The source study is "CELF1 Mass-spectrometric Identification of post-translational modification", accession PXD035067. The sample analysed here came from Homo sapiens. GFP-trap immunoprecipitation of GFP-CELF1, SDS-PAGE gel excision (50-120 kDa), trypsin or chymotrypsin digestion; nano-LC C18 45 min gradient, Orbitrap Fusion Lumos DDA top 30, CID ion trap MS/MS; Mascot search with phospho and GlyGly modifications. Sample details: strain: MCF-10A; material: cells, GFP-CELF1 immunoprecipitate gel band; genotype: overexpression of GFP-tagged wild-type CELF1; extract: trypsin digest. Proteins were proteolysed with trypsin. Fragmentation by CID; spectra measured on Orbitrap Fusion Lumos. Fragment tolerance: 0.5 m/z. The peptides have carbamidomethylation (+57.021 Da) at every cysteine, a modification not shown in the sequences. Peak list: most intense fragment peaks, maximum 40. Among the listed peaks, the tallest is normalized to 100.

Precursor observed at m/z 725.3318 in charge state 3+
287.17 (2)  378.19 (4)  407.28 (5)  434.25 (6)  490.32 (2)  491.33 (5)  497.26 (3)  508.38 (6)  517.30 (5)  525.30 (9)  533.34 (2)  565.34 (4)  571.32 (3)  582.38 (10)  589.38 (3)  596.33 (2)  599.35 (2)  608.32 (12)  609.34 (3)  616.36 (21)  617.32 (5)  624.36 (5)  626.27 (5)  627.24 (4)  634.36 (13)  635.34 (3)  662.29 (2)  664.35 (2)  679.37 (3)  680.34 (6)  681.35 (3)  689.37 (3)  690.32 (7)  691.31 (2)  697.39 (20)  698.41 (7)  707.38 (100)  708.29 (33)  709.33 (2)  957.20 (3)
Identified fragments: 407.28 (y3-H2O), 525.30 (y9(2+)), 533.34 (b5), 589.38 (y10(2+)), 707.38 (y6-NH3), 708.29 (y6-NH3 isotope), 957.20 (y17(2+))
Likeliest peptide: M(ox)NGTLDHPDQPDLDAIKMF
ID confidence: 0.50